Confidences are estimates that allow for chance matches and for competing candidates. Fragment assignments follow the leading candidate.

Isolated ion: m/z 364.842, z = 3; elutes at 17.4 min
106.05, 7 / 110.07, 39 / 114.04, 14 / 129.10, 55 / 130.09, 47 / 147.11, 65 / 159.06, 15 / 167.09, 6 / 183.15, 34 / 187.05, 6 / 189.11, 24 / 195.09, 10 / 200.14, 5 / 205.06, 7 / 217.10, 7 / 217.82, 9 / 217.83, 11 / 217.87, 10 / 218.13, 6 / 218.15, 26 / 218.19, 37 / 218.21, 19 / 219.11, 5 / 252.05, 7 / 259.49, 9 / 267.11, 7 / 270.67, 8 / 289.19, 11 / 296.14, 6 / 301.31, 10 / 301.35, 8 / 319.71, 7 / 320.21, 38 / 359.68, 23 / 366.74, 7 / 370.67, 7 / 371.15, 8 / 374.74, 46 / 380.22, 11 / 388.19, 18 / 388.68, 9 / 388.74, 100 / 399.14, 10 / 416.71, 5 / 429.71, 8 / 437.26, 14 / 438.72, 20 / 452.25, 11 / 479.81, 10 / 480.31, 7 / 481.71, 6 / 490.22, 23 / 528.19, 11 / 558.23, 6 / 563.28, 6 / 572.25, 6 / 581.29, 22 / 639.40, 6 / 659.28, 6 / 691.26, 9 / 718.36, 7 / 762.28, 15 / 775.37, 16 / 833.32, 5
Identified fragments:
| m/z | ion |
|---|---|
| 147.11 | y1 +K |
| 218.15 | y2 +A |
| 289.19 | y3 +A |
| 452.25 | y4 +Y |
| 581.29 | y5 +E |
| 718.36 | y6 +H |
| 359.68 | y6 2+ |
| 775.37 | y7 +G |
| 388.19 | y7 2+ |
| 438.72 | y8 2+ +T |
| 490.22 | y9 2+ +C |
| 217.10 | b2 +LC |
| 129.10 | y1-H2O |
| 130.09 | y1-NH3 |
| 200.14 | y2-H2O |
| 563.28 | y5-H2O |
| 429.71 | y8-H2O 2+ |
| 481.71 | y9-NH3 2+ |
| 189.11 | a2 |
| 296.14 | int TGH |
| 399.14 | int CTGH |
| 110.07 | imm(H) |
Leading candidate: LCTGHEYAAK (secure)
Chemical formula: C47H73N13O15S; Theoretical neutral mass: 1091.5070 Da; Cleavages seen: 9 of 9; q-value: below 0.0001; Protein match: Calcium/calmodulin-dependent protein kinase type II subunit beta (Camk2b, P28652); Location: 34-43; Protein's organism: Mus musculus; Residues whose order the peaks leave open: none

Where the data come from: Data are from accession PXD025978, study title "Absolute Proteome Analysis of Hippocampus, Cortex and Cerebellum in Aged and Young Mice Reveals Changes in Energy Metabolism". This sample is of Mus musculus origin. Conditions of this sample: strain: C57BL/10J; extract: SDS lysate, MED FASP LysC and trypsin digest. Digested with trypsin. The peptide ions were fragmented by HCD; the mass spectrometer was Q Exactive HF.